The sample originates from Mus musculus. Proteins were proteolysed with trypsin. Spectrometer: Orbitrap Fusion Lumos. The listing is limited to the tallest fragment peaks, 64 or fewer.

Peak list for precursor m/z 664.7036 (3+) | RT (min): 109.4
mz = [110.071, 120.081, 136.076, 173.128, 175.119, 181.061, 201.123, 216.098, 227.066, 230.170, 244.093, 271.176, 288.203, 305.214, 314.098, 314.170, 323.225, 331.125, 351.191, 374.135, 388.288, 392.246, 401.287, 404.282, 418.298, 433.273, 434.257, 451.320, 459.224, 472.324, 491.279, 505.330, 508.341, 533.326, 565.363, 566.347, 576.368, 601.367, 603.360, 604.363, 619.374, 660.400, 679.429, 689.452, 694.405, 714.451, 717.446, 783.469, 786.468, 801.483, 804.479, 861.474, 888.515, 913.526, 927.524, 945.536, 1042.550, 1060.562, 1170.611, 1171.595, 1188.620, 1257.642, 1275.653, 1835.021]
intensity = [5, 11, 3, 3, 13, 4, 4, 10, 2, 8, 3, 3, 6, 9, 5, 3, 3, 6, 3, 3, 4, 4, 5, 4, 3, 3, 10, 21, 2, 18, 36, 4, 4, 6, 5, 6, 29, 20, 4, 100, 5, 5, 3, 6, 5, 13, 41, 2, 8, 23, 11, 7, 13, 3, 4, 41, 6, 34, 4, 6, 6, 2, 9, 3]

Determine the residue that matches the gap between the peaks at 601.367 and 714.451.
Delta = 113.084; match: leucine or isoleucine (L/I) (residue mass 113.084).

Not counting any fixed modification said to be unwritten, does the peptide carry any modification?
Yes. On the peptide: a TMTpro tag on the N-terminus.

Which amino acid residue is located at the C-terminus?
Residue: arginine (R).

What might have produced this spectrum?
(tmtpro)-EGLISQDGSSLEALLR, 0.99

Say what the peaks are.
b3 604.363 | b4 717.446 | y9 945.536 | b2 491.279 | y10 1060.562 | a3 576.368 | y7 801.483 | y5 601.367 | y4 472.324 | y6 714.451 | y1 175.119 | y8 888.515 | b5 804.479 | b1 434.257 | internal SQ 216.098 | y12 1275.653 | whole tag 305.214 | b5-H2O 786.468 | y11-NH3 1171.595 | a4 689.452 | internal SQD 331.125 | y10-H2O 1042.550 | y11 1188.620 | y2 288.203 | y3 401.287 | y9-H2O 927.524 | internal IS 201.123 | y11-H2O 1170.611 | internal QD 244.093 | y2-NH3 271.176 | internal IS-CO 173.128 | internal LEA 314.170 | y7-H2O 783.469 | y12-H2O 1257.642

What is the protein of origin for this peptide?
Zinc finger protein ubi-d4 (Dpf2, Q61103), residues 109 to 124.